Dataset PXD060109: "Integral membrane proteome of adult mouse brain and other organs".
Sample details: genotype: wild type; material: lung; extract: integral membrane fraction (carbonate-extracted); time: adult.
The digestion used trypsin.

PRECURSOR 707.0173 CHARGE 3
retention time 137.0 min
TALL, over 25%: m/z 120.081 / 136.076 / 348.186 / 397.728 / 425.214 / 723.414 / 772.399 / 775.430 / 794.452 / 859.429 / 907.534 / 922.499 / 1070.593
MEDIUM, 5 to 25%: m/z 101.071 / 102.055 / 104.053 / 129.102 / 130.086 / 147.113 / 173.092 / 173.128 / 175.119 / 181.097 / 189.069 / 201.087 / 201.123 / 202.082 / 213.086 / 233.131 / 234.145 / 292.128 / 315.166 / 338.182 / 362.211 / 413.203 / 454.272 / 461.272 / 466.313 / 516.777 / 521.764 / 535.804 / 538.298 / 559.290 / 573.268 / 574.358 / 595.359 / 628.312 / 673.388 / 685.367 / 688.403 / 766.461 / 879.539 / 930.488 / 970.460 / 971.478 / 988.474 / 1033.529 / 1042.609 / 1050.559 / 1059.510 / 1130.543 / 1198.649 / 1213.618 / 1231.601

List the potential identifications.
1. MGASLVSIETAAESSFLSYR, probability 0.99

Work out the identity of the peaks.
y1 = 175.119 | y2 = 338.182 | y3 = 425.214 | y4 = 538.298 | y5 = 685.367 | y6 = 772.399 | y7 = 859.429 | y8 = 988.474 | y9 = 1059.510 | y10 = 1130.543 | y11 = 1231.601 | b2 = 189.069 | b6 = 559.290 | y8-H2O = 970.460 | b7-H2O = 628.312 | b10-H2O = 971.478 | imm. E = 102.055 | imm. M = 104.053 | imm. F = 120.081 | imm. Y = 136.076
Likely interfering peptide: RPIVEQALYQFSNLLNSK [z=3] - y1 = 147.113 | y2 = 234.145 | y3 = 348.186 | y4 = 461.272 | b4 = 466.313 | y5 = 574.358 | b5 = 595.359 | y6 = 688.403 | b6 = 723.414 | y7 = 775.430 | b7 = 794.452 | b8 = 907.534 | y8 = 922.499 | y9 = 1050.559 | b9 = 1070.593 | y10 = 1213.618